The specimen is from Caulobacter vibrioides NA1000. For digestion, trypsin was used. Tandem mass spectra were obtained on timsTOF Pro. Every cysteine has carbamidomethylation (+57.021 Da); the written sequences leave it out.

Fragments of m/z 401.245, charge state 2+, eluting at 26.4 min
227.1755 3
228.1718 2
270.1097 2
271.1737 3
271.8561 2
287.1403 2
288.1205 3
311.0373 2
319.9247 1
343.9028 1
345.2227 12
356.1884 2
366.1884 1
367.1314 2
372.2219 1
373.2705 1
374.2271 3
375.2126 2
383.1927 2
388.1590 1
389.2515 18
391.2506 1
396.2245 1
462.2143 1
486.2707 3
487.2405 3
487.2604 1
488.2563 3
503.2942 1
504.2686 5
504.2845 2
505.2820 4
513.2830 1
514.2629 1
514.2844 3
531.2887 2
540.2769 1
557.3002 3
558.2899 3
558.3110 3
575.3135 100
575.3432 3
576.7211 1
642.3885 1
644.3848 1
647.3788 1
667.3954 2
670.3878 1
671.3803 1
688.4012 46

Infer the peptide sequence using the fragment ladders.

A neutral mass of 800.475 Da follows from the precursor at m/z 401.245 with charge 2+.

y series, reading in from the C-terminus, initial value water plus a proton (19.018):
y? 389.2515: +370.2337 = a gap of unknown composition
y? 504.2845: +115.0330 = D
y? 575.3135: +71.0290 = A
y? 688.4012: +113.0877 = L/I
Last y -> MH+ (whole peptide): 113.08 = L/I

Beginning at a proton (1.007), read the b ions from the N-terminus:
b2 227.1755: +226.1682 = perhaps L/I + L/I
b? 514.2844: +287.1089 = tentatively T + W, order unknown
Subtracting water and the last b ion from MH+: 269.19 = tentatively L/I + R, order unknown

Given the precursor mass, the b ion at 514.2844 and the y ion at 389.2515 break bonds that are 101.05 apart: T

From these steps alone: LLADT(269.19 Da). Each L may be isoleucine.

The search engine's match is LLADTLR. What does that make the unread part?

LR weighs 269.185, for the gap of 269.19.
Calculated mass 800.476 Da; observed 800.475 Da.

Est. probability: 0.99
Fragment matches: 227.18 b2, 270.11 internal-ADT-18, 271.17 y2-17, 288.12 internal-ADT, 372.22 y3-17, 389.25 y3, 486.27 y4-18, 487.26 y4-17, 504.28 y4, 514.28 b5, 557.30 y5-18, 558.29 y5-17, 575.31 y5, 670.39 y6-18, 671.38 y6-17, 688.40 y6